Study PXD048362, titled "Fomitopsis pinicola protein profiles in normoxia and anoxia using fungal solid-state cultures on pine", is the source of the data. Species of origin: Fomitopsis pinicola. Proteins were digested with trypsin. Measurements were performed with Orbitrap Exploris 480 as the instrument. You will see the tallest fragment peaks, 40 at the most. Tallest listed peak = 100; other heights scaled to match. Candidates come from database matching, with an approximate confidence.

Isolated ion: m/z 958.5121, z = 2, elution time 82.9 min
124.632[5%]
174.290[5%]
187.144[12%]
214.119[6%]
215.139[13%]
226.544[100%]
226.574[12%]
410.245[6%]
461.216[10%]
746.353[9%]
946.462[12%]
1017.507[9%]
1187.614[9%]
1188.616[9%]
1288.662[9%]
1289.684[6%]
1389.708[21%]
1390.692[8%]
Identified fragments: y4 at 461.216; y7 +GLD at 746.353; y9 +SI at 946.462; y10 +A at 1017.507; y12 +GL at 1187.614; y13 +T at 1288.662; y14 +T at 1389.708; b2 +TI at 215.139; b4-H2O at 410.245; a2 at 187.144; int VN at 214.119; y12 iso1 at 1188.616
Leading candidate: TIVNVTTGLASIGLDC[Carbamidomethyl]GPK (moderate, 75%); or TIVNVTTGLASLGLDC[Carbamidomethyl]GPK (very weak, 15%)